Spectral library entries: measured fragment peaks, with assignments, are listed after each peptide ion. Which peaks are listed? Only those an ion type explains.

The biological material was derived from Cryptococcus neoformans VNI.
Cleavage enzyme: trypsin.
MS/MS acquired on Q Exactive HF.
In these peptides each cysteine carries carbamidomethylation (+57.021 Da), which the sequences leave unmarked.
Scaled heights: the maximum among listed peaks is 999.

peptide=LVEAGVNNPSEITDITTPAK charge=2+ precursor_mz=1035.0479
m/z=72.081, I=130 [immonium V]
m/z=86.097, I=192 [immonium L/I]
m/z=129.102, I=103 [y1-H2O]
m/z=147.113, I=118 [y1]
m/z=185.165, I=181 [a2]
m/z=213.159, I=410 [b2]
m/z=315.202, I=999 [y3]
m/z=342.202, I=172 [b3]
m/z=371.194, I=104 [int TTPA]
m/z=413.239, I=269 [b4]
m/z=416.249, I=384 [y4]
m/z=442.268, I=82 [a5]
m/z=470.259, I=230 [b5]
m/z=517.298, I=287 [y5]
m/z=541.333, I=226 [a6]
m/z=569.330, I=348 [b6]
m/z=797.411, I=95 [b8]
Reliability: 0.90

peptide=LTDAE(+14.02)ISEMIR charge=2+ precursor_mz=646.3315
m/z=74.061, I=43 [immonium T]
m/z=86.097, I=999 [immonium L/I]
m/z=102.055, I=37 [immonium E]
m/z=104.053, I=26 [immonium M]
m/z=175.119, I=76 [y1]
m/z=187.071, I=29 [int DA]
m/z=187.144, I=295 [a2]
m/z=197.128, I=56 [b2-H2O]
m/z=215.102, I=31 [int AE(+14.02)]
m/z=215.139, I=263 [b2]
m/z=217.081, I=32 [int TD]
m/z=288.118, I=44 [int TDA]
m/z=288.202, I=32 [y2]
m/z=312.155, I=93 [b3-H2O]
m/z=328.186, I=26 [int AE(+14.02)I]
m/z=330.129, I=50 [int DAE(+14.02)]
m/z=330.165, I=107 [b3]
m/z=373.208, I=45 [a4]
m/z=401.203, I=88 [b4]
m/z=419.243, I=37 [y3]
m/z=431.177, I=71 [int TDAE(+14.02)]
m/z=443.214, I=30 [int DAE(+14.02)I]
m/z=516.267, I=64 [a5]
m/z=526.250, I=35 [b5-H2O]
m/z=544.260, I=92 [b5]
m/z=548.284, I=54 [y4]
m/z=635.318, I=302 [y5]
m/z=748.402, I=151 [y6]
m/z=891.456, I=40 [y7]
Reliability: 0.90

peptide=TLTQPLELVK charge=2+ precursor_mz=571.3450
m/z=70.066, I=263 [immonium P]
m/z=72.081, I=128 [immonium V]
m/z=74.061, I=121 [a1]
m/z=84.045, I=93 [immonium E-H2O]
m/z=84.081, I=23 [immonium K-NH3]
m/z=86.097, I=418 [immonium L/I]
m/z=101.071, I=98 [immonium Q]
m/z=102.055, I=36 [immonium E]
m/z=129.102, I=83 [y1-H2O]
m/z=130.086, I=35 [y1-NH3]
m/z=147.113, I=135 [y1]
m/z=183.149, I=40 [int PL-CO]
m/z=187.144, I=999 [a2]
m/z=198.124, I=26 [int QP-CO]
m/z=211.144, I=43 [int PL]
m/z=212.103, I=75 [int TQ-H2O]
m/z=215.139, I=546 [b2]
m/z=226.118, I=84 [int QP]
m/z=230.113, I=266 [int TQ]
m/z=246.181, I=25 [y2]
m/z=298.176, I=52 [b3-H2O]
m/z=316.186, I=70 [b3]
m/z=359.264, I=43 [y3]
m/z=426.233, I=61 [b4-H2O]
m/z=453.269, I=27 [int PLEL]
m/z=464.279, I=24 [y8^2]
m/z=562.339, I=93 [p-H2O^2]
m/z=698.443, I=464 [y6]
m/z=809.476, I=21 [y7-NH3]
m/z=826.503, I=26 [y7]
m/z=927.546, I=64 [y8]
Reliability: 0.99

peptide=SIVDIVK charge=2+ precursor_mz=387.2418
m/z=60.045, I=36 [a1]
m/z=72.081, I=139 [immonium V]
m/z=84.081, I=32 [immonium K-NH3]
m/z=86.097, I=348 [immonium L/I]
m/z=88.040, I=14 [immonium D]
m/z=129.102, I=198 [y1-H2O]
m/z=130.086, I=20 [y1-NH3]
m/z=147.113, I=66 [y1]
m/z=173.128, I=999 [a2]
m/z=183.113, I=26 [b2-H2O]
m/z=201.123, I=702 [b2]
m/z=229.118, I=79 [int DI]
m/z=246.181, I=76 [y2]
m/z=300.191, I=13 [b3]
m/z=328.186, I=98 [int IVD]
m/z=359.264, I=52 [y3]
m/z=427.254, I=26 [int VDIV]
m/z=474.292, I=72 [y4]
m/z=573.359, I=453 [y5]
Reliability: 0.98